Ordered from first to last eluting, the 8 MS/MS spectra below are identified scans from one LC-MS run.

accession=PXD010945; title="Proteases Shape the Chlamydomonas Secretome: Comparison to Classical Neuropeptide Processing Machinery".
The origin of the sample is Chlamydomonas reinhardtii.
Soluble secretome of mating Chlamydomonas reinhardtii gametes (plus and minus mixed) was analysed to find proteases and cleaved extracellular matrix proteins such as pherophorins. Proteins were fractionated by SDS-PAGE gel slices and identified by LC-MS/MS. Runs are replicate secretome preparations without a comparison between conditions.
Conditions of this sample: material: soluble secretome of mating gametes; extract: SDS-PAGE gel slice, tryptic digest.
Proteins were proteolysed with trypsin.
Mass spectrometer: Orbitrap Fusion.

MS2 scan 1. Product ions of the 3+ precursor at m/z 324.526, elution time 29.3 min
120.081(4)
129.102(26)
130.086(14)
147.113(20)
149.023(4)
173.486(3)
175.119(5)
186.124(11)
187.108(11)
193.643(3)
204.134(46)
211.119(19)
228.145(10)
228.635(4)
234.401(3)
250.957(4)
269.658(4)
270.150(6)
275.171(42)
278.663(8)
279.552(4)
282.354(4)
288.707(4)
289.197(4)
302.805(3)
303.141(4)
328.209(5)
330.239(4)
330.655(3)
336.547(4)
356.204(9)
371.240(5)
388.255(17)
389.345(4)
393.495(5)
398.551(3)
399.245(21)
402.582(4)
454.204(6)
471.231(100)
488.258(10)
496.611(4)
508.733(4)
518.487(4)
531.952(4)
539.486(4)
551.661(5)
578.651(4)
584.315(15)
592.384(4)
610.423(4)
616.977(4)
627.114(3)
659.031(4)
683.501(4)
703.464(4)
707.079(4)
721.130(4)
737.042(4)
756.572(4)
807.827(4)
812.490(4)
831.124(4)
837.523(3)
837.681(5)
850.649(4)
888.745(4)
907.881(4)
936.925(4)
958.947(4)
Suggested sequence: ARQDILAGK 0.99
Modifications: none
Precursor neutral mass: 970.556 Da
Ion assignments:
ion	m/z
y1	147.11
y2	204.13
y3	275.17
y4	388.26
b2	228.15
b3	356.20
b4	471.23
b5	584.32
y1-H2O	129.10
y1-NH3	130.09
y2-H2O	186.12
y2-NH3	187.11
b2-NH3	211.12
b4-NH3	454.20
a3	328.21

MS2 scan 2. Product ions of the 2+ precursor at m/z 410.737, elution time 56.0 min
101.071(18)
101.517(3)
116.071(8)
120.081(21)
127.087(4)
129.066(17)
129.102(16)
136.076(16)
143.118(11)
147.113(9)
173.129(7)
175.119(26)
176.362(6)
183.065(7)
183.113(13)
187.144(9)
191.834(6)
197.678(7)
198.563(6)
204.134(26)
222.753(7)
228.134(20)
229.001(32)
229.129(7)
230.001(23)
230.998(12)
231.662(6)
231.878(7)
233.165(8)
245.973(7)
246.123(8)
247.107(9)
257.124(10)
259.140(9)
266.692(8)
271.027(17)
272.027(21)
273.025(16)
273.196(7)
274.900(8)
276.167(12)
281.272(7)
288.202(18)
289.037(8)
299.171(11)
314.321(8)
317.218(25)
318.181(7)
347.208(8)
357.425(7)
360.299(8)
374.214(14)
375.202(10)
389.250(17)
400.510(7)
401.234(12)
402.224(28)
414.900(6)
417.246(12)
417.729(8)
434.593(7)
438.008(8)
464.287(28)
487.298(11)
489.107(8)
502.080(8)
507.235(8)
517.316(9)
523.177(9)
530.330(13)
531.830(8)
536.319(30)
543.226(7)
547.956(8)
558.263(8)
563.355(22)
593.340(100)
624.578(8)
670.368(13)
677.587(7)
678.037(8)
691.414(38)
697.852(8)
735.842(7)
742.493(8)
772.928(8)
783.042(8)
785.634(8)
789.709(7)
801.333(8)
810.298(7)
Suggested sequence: GAVGFITR 0.99
Modifications: none
Precursor neutral mass: 819.459 Da
Ion assignments:
ion	m/z
y1	175.12
y2	276.17
y3	389.25
y4	536.32
y5	593.34
b2	129.07
b3	228.13
y2-NH3	259.14
a2	101.07
prec-NH3(2+)	402.22
int GFI	318.18
int AVGF	375.20
int VGFI	417.25
imm F	120.08

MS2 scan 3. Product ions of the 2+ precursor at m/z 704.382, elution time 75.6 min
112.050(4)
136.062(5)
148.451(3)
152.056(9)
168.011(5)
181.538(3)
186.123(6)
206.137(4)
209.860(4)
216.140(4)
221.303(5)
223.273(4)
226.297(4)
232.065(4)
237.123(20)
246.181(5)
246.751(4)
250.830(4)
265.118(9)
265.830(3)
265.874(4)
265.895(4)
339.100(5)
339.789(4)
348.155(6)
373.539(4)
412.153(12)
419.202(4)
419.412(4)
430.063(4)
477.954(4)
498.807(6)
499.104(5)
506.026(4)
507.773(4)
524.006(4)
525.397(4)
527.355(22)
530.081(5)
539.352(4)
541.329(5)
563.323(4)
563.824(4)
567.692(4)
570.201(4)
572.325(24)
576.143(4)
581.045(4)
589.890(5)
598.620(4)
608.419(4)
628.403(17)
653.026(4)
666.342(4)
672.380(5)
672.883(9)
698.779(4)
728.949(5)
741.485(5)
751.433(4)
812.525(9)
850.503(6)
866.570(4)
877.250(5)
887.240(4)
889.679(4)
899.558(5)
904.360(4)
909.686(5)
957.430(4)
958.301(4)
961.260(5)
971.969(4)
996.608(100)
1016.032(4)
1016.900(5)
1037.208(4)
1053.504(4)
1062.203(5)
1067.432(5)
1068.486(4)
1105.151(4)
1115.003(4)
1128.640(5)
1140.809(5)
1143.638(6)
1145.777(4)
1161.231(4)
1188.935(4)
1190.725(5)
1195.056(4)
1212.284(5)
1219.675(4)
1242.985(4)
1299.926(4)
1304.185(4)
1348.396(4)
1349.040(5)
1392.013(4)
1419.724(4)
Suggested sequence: TYM(+15.99)PSAITPALVK 0.99
Modifications: oxidation on M3
Precursor neutral mass: 1406.749 Da
Ion assignments:
ion	m/z
y2	246.18
y5	527.36
y6	628.40
y7	741.49
y8	812.53
y9	899.56
y10	996.61
y10(2+)	498.81
y11	1143.64
y11(2+)	572.33
b2	265.12
b3	412.15
y11-H2O(2+)	563.32
b3-CH4SO	348.16
a2	237.12
prec-CH4SO(2+)	672.38
y11-H2O(2+)+i	563.82

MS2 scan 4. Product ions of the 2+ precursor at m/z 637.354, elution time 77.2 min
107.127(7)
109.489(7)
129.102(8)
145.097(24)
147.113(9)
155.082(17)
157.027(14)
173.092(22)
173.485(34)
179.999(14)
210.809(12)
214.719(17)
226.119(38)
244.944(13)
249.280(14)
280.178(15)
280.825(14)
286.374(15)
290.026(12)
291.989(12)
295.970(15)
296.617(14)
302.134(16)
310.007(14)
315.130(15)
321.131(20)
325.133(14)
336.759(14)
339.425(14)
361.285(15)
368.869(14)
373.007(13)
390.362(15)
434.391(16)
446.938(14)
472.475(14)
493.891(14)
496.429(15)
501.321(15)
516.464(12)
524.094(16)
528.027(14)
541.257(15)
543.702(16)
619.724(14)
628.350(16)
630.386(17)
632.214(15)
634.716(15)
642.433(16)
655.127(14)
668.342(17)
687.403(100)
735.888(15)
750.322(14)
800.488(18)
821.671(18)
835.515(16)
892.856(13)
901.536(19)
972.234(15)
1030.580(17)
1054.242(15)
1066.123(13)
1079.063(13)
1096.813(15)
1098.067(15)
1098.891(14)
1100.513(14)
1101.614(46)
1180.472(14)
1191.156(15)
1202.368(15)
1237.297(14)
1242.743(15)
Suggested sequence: ATAETIGEQLIK 0.99
Modifications: none
Precursor neutral mass: 1272.693 Da
Ion assignments:
ion	m/z
y1	147.11
y5	630.39
y6	687.40
y7	800.49
y8	901.54
y9	1030.58
y10	1101.61
b2	173.09
y1-H2O	129.10
b2-H2O	155.08
b3-H2O	226.12
a2	145.10
prec-H2O(2+)	628.35
int TAE	302.13
int GEQ	315.13

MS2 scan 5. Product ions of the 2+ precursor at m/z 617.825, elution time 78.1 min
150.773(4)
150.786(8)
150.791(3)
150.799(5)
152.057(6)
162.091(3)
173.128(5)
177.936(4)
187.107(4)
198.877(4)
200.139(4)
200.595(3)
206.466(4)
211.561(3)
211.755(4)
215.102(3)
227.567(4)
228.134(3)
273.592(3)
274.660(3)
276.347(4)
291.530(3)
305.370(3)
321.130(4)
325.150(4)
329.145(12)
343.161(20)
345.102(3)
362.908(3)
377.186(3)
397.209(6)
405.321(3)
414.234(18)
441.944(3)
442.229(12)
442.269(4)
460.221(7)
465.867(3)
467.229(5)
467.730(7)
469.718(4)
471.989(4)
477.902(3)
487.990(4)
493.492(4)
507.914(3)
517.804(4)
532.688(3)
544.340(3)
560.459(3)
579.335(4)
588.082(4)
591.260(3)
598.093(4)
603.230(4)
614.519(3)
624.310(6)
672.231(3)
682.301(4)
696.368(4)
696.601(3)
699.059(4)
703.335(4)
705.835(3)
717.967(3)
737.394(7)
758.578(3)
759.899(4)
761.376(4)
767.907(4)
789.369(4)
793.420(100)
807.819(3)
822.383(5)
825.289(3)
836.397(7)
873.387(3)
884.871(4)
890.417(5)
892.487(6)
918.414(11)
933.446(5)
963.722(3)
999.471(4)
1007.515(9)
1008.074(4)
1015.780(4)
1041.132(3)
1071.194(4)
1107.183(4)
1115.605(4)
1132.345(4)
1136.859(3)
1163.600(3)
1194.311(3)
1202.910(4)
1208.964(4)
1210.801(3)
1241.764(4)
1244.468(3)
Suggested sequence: GGIDVPTYLGSR 0.90
Modifications: none
Precursor neutral mass: 1233.635 Da
Ion assignments:
ion	m/z
y6	696.37
y7	793.42
y7(2+)	397.21
y8	892.49
y9	1007.52
b3	228.13
b4	343.16
b5	442.23
b4-H2O	325.15
a3	200.14
a5	414.23

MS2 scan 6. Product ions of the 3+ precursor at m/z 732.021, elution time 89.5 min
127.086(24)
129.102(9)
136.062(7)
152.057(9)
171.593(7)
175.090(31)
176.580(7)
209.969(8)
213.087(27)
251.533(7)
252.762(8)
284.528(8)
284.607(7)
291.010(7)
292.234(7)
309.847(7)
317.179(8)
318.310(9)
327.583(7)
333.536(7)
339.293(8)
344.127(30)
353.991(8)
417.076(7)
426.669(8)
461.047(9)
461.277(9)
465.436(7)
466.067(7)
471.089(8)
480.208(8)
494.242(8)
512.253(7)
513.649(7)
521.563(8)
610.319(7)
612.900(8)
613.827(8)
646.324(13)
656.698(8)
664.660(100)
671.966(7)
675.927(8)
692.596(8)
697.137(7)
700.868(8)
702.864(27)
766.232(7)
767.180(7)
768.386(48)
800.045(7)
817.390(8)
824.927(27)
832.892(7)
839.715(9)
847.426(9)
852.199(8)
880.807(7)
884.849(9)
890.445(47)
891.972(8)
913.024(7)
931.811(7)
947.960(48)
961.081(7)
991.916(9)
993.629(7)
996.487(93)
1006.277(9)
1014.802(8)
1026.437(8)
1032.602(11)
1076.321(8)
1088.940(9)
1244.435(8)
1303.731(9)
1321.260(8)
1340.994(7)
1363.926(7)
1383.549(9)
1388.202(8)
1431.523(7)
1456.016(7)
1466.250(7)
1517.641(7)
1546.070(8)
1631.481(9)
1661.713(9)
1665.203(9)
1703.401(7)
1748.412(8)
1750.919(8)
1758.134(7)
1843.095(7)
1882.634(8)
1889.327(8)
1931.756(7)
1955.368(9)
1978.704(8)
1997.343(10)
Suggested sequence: AMPDMLMIRPAGGNETAGAYK 0.90
Modifications: none
Precursor neutral mass: 2193.041 Da
Ion assignments:
ion	m/z
y6	610.32
y13(2+)	646.32
y14(2+)	702.86
y15(2+)	768.39
y16(2+)	824.93
y17(2+)	890.45
y18(2+)	947.96
y19(2+)	996.49
y19(3+)	664.66
y1-H2O	129.10
a2	175.09
int MPD	344.13

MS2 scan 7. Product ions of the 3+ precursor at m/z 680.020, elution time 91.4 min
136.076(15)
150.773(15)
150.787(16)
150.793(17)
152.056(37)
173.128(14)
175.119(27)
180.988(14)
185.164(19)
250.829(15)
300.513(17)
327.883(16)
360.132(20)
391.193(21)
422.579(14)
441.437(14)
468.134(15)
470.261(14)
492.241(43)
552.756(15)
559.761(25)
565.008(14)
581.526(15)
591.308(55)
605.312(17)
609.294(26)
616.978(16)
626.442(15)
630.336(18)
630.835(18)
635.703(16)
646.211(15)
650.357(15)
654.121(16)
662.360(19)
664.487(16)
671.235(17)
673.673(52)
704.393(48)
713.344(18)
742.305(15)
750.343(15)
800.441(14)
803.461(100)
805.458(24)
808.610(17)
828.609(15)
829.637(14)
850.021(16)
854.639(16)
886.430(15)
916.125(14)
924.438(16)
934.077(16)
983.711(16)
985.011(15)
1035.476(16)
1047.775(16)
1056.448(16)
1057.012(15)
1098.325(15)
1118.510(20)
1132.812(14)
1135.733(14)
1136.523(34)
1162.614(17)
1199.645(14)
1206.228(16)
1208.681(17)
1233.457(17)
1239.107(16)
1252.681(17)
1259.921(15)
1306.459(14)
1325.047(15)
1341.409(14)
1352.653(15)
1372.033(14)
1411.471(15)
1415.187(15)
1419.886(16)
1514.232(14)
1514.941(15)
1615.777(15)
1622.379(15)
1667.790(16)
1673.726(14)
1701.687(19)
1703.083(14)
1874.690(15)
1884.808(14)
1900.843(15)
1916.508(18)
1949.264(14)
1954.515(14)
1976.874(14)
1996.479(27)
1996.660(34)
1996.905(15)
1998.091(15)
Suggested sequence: VRDTYDLGDTVVIVTTDR 0.99
Modifications: none
Precursor neutral mass: 2037.038 Da
Ion assignments:
ion	m/z
y1	175.12
y3	391.19
y4	492.24
y5	591.31
y6	704.39
y7	803.46
b6	750.34
b9	1035.48
b10	1136.52
b10-H2O	1118.51
b10-H2O(2+)	559.76
b11-H2O(2+)	609.29
imm Y	136.08

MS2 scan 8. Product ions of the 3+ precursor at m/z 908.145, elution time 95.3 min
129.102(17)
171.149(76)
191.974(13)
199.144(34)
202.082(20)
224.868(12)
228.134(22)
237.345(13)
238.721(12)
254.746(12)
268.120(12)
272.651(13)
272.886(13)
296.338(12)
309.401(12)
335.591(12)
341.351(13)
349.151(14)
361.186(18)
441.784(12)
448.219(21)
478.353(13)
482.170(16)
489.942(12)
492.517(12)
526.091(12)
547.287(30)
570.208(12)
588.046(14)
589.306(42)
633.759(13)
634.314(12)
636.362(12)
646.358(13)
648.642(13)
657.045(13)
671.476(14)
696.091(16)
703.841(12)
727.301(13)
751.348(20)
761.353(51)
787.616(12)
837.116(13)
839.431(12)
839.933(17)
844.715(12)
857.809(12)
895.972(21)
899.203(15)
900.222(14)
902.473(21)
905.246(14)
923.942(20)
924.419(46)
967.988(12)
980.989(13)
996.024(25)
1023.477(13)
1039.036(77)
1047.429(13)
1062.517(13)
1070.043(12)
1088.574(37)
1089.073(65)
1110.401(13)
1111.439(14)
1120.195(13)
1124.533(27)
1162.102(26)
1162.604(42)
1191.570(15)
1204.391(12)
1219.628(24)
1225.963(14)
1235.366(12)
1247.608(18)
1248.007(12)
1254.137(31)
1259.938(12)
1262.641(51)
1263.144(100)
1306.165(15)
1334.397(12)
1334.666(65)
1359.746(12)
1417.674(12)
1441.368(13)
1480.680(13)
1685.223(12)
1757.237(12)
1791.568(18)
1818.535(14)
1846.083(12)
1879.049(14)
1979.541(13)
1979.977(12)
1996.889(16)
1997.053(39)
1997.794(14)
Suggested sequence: VVSNFVSQALTNKPITVYGDGQQTR 0.99
Modifications: none
Precursor neutral mass: 2721.413 Da
Ion assignments:
ion	m/z
y5	589.31
y7	761.35
y8	924.42
y9	1023.48
y10	1124.53
y12	1334.67
y15(2+)	839.43
y16(2+)	895.97
y19(2+)	1039.04
y20(2+)	1088.57
y21(2+)	1162.10
y23(2+)	1262.64
b2	199.14
b5	547.29
b6	646.36
y23-NH3(2+)	1254.14
a2	171.15
prec-NH3(3+)	902.47
int SNF	349.15
int NFV	361.19
int VSNF	448.22
y15(2+)+i	839.93
y20(2+)+i	1089.07
y21(2+)+i	1162.60
y23(2+)+i	1263.14